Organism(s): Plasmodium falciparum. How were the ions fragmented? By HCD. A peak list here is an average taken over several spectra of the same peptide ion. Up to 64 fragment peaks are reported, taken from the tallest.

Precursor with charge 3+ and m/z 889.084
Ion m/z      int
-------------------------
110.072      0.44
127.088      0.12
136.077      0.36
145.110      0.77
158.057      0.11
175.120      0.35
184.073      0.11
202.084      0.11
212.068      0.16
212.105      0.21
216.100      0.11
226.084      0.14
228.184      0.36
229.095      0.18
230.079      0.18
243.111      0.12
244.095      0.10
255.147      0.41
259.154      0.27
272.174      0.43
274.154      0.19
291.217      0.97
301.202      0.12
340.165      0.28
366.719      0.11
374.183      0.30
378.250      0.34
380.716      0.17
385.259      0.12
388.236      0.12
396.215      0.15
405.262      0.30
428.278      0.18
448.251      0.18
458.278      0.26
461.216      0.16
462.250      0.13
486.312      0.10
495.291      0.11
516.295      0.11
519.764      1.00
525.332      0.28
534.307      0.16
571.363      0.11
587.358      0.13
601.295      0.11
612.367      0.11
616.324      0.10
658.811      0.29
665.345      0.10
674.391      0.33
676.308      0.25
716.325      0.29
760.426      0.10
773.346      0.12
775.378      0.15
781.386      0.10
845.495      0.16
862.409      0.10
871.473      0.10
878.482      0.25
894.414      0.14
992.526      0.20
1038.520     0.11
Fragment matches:
519.764  b6^2
145.110  intact tag
272.174  y2
255.147  y2-17
136.077  imm Y
175.120  y1
674.391  y6
374.183  b2
716.325  b9^2
658.811  b8^2
259.154  b1
878.482  y8
992.526  y9
230.079  internal DN
380.716  b4^2
462.250  b5^2
587.358  y5
773.346  b10^2
243.111  internal NQ
385.259  y3
202.084  internal DN-28
601.295  b7^2
1038.520  b6
665.345  internal DNK[iTRAQ4plex]Y
486.312  y4
760.426  b4
Call: [iTRAQ4plex]-NDNK[iTRAQ4plex]YDYDDNQNGFSTTLPR
Assignment confidence: 0.99
Runners-up: n/a
PTMs: an iTRAQ 4-plex tag on the N-terminus and an iTRAQ 4-plex tag on K4
Molecular formula: C108[13C]6H169N31[15N]2O41
Calculated mass: 2664.2296 Da
Intensity explained: 48%
Order not fixed by the main ion series: N3-K4, G13-F14